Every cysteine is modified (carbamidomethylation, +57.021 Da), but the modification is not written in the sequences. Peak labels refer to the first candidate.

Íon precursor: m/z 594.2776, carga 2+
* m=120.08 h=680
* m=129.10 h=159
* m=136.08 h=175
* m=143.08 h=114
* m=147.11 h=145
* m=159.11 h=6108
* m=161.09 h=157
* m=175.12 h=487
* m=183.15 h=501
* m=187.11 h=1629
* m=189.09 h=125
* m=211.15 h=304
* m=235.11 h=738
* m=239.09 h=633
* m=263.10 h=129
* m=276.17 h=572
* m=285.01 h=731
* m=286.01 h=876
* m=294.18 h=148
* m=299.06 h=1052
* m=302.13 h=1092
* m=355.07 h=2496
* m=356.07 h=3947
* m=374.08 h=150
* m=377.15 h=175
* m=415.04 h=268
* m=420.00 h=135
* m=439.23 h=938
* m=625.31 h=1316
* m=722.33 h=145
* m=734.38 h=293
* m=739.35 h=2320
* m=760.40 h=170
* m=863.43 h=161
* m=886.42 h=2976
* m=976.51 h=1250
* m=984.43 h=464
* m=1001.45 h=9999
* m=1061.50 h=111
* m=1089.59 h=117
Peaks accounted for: 175.12 is y1, 276.17 is y2, 439.23 is y3, 625.31 is y4, 739.35 is y5, 886.42 is y6, 1001.45 is y7, 187.11 is b2, 302.13 is b3, 722.33 is y5-NH3, 984.43 is y7-NH3, 159.11 is a2, 235.11 is int DF-CO, 263.10 is int DF, 377.15 is int DFN, 120.08 is F immonium, 136.08 is Y immonium
Sequence: SVDFNWYTR - 99%
Formula: C55H74N14O16 | Calculated mass: 1186.5407 Da | Matched intensity: 68% | From protein: Ubiquinone biosynthesis protein (LOC113496685, A0A7E5VTY3) | Location: 202-210 | Measured neutral mass: 1186.541 Da | Residues whose order the peaks leave open: S1-V2

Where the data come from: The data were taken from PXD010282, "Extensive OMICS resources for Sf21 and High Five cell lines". The study's record names Spodoptera frugiperda and Trichoplusia ni. Experimental condition: strain: High Five; material: cells; extract: tryptic peptides, high pH reversed-phase prefractionated; method: MaxQuant Andromeda peak list, HCD FTMS. The protease here was trypsin. Fragments with a clear isotope pattern were recalculated as singly charged ions.